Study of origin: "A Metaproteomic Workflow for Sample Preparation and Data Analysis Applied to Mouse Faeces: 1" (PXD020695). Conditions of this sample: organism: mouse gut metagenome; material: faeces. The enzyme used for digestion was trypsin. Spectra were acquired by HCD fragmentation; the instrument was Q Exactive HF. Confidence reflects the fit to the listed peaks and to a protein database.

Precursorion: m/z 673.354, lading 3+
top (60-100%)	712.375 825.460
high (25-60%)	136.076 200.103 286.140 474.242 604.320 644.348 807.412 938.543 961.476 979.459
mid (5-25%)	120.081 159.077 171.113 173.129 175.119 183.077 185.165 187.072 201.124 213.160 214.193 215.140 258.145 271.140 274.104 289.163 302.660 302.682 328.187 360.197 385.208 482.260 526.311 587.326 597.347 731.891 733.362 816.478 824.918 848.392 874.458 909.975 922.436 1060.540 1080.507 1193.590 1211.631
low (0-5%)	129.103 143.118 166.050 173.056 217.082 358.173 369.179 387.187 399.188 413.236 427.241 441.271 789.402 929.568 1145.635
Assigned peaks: y1 +R = 175.119, y2 +N = 289.163, y3 +A = 360.197, y4 +N = 474.242, y5 +I = 587.326, y6 +G = 644.348, y7 +Y = 807.412, y8 +D = 922.436, y9 +G = 979.459, y10 +T = 1080.507, y11 +L = 1193.590, b4 = 427.241, b5 +V = 526.311, b6 +A = 597.347, b7 +D = 712.375, b8 +I = 825.460, b8 2+ = 413.236, b9 +L = 938.543, b12 +TGD = 1211.631, internal AV-CO = 143.118, internal TG = 159.077, internal AV = 171.113, internal GD = 173.056, internal AD = 187.072, internal AQ = 200.103, internal LT = 215.140, internal AQA = 271.140, internal TGD = 274.104, internal VAD = 286.140, internal LTGD = 387.187, imm. Y = 136.076
First choice: RAQAVADILTGDYGINANR (high)
Elemental formula: C85H140N28O29 | Calculated mass: 2017.0341 Da | Cleavages seen: 15 of 18 | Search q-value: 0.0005 | Neutral mass: 2017.040 Da | Order taken from the database: R1-A4